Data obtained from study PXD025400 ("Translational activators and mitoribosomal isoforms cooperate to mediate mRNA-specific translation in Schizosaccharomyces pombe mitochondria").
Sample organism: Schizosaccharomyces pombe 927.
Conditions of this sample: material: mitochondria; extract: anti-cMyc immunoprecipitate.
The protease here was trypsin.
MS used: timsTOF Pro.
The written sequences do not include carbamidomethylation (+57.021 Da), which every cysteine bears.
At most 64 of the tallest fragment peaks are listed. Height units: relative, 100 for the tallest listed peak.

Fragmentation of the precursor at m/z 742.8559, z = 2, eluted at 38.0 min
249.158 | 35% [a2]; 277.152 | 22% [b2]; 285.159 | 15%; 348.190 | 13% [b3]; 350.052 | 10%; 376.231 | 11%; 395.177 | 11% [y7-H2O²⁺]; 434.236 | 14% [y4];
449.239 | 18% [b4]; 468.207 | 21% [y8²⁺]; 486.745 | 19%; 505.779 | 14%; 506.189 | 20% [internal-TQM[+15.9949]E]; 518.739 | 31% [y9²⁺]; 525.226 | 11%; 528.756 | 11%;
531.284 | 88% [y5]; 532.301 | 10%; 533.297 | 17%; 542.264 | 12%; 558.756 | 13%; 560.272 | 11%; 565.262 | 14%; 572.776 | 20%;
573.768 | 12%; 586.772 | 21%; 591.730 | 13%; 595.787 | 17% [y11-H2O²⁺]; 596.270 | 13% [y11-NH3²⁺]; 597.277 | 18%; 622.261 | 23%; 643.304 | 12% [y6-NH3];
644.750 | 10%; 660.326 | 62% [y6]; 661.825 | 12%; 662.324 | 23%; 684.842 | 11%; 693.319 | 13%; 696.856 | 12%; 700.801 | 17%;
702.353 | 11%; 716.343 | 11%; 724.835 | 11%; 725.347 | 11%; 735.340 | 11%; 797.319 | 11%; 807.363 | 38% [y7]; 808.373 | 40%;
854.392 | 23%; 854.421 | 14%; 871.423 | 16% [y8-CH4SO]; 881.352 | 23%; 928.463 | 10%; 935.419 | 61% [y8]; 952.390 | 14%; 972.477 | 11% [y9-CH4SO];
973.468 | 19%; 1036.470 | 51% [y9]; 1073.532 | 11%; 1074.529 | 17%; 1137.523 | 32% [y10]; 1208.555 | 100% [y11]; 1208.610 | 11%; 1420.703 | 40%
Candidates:
1. YLATTQM[+15.9949]EPTSAR [confident, 99%]
PTMs: oxidation on M7
Monoisotopic mass: 1483.6977 Da
Error: -0.3 ppm
Matched intensity: 51%
Bond coverage: 8 of 12
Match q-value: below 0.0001
Protein match: Aminopeptidase 1 (ape1, Q9USX1)
Location: 137-149
Organism: Schizosaccharomyces pombe